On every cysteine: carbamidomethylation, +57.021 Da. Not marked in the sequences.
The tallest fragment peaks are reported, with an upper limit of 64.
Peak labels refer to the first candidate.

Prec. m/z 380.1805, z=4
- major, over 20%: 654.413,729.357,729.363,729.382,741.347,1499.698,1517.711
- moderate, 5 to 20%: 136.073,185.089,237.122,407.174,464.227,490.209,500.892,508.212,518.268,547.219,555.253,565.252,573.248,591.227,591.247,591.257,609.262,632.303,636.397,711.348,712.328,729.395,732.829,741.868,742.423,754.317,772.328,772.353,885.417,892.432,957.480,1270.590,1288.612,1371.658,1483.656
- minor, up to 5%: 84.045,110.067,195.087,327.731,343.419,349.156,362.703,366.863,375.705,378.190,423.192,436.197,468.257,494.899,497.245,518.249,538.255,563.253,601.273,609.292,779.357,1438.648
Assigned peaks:
* 518.268 = y4
* 632.303 = y5
* 729.363 = y6
* 892.432 = y7
* 497.245 = y8²⁺
* 1288.612 = y11
* 711.348 = y6-H2O
* 712.328 = y6-NH3
* 1270.590 = y11-H2O
* 1371.658 = y12-H2O
* 407.174 = b4-NH3
* 508.212 = b5-NH3
* 609.262 = b6-NH3
* 772.328 = b7-NH3
* 1517.711 = precursor
* 84.045 = imm(Q-NH3)
* 136.073 = imm(Y)
Interpretation: QTGHTTYPNHSFK
Probability: 99%
Next best: none in contention
Chemical formula: C67H96N20O21
Error: -8.5 ppm
Matched intensity: 37%
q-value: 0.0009
Observed mass: 1516.693 Da
Residues the ladder does not order: Q1-T2, G3-T5, H10-K13

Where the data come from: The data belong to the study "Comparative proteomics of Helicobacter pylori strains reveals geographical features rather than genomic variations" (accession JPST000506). The sample: organism: Helicobacter pylori. For digestion, trypsin was used.